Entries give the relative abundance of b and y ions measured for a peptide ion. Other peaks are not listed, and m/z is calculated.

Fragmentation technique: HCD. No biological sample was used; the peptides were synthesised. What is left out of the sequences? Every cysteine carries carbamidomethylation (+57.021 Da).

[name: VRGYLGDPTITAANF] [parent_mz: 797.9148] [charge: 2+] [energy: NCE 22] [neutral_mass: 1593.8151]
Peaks
166.086:0.06 y1,
256.177:0.05 b2,
280.129:1.00 y2,
351.166:0.35 y3,
422.203:0.19 y4,
476.262:0.08 b4,
480.251:0.05 b9 2+,
523.251:0.45 y5,
536.793:0.14 b10 2+,
587.317:0.49 b11 2+,
589.346:0.18 b5,
622.835:0.47 b12 2+,
636.335:0.08 y6,
646.367:0.06 b6,
658.354:0.78 b13 2+,
715.375:0.47 b14 2+,
761.394:0.60 b7,
834.436:0.18 y8,
858.447:0.01 b8,
959.495:0.13 b9,
1006.484:0.03 y10,
1072.579:0.62 b10,
1119.568:0.03 y11,
1173.626:0.22 b11,
1244.663:0.27 b12,
1315.700:0.48 b13,
1429.743:0.01 b14
END

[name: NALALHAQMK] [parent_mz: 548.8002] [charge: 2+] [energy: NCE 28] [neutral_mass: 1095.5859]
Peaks
147.113:0.13 y1,
186.087:0.56 b2,
278.153:0.11 y2,
299.171:0.54 b3,
307.658:0.03 y5 2+,
364.200:0.05 y6 2+,
370.208:0.25 b4,
399.718:0.11 y7 2+,
406.212:0.06 y3,
456.260:0.58 y8 2+,
477.249:0.22 y4,
483.293:0.04 b5,
491.779:0.22 y9 2+,
614.308:0.46 y5,
620.352:0.06 b6,
691.389:0.05 b7,
727.392:0.43 y6,
798.429:1.00 y7,
911.513:0.45 y8,
950.488:0.07 b9
END

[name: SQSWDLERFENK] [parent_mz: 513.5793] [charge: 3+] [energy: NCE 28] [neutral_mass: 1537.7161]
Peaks
147.113:0.02 y1,
216.098:0.21 b2,
261.156:0.07 y2,
303.130:0.03 b3,
468.251:0.06 y7 2+,
525.764:0.08 y8 2+,
618.804:0.17 y9 2+,
662.320:1.00 y10 2+,
693.368:0.02 y5,
726.349:0.01 y11 2+,
822.410:0.02 y6,
935.495:0.02 y7,
1050.521:0.04 y8
END

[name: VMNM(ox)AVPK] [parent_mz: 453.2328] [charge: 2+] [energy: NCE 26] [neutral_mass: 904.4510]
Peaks
147.113:0.06 y1,
231.116:0.20 b2,
244.166:0.79 y2,
338.178:0.05 y6 2+,
343.234:0.07 y3,
345.159:0.03 b3,
403.699:0.15 y7 2+,
414.271:0.06 y4,
492.194:0.04 b4,
561.307:0.08 y5,
563.232:0.20 b5,
662.300:0.07 b6,
675.349:1.00 y6,
806.390:0.46 y7
END